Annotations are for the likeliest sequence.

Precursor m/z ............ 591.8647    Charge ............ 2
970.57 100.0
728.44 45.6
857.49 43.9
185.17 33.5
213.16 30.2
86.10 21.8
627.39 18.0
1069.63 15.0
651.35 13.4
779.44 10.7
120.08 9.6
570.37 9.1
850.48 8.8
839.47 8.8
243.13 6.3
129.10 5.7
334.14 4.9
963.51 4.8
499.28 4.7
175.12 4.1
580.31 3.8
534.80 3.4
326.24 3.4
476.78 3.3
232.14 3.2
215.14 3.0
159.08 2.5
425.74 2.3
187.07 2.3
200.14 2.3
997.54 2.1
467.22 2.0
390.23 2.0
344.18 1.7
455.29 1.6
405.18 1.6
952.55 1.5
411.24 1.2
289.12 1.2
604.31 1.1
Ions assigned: 175.12 y1 +R, 232.14 y2 +G, 570.37 y5 +PLK, 627.39 y6 +G, 728.44 y7 +T, 857.49 y8 +E, 970.57 y9 +I, 1069.63 y10 +V, 213.16 b2 +IV, 326.24 b3 +I, 455.29 b4 +E, 839.47 y8-H2O, 952.55 y9-H2O, 476.78 y9-H2O++, 185.17 a2, 159.08 internal TG, 215.14 internal IE-CO, 243.13 internal IE, 344.18 internal IET, 86.10 imm. L/I
Suggested sequence: IVIETGPLKGR (confident)
Mods: none; Formula: C53H95N15O15; Theoretical neutral mass: 1181.7132 Da; Precursor error: +1.4 ppm; Matched intensity: 80%; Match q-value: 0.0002; Protein: DNA/RNA-binding protein KIN17 (KIN, O60870); Residues: 369-379; Organism: Homo sapiens; Measured neutral mass: 1181.715 Da; Residues the ladder does not order: P7-K9
Probably co-isolated: DAFAKAIYER [z=2] - 187.07 b2, 334.14 b3, 405.18 b4, 467.22 y3, 580.31 y4, 604.31 b6, 651.35 y5, 779.44 y6, 850.48 y7, 997.54 y8

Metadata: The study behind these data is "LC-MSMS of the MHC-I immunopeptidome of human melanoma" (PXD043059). Source organism: Homo sapiens. Experimental condition: extract: MHC class I immunoprecipitated peptides. The samples were not digested with a protease. The measurements were made on orbitrap.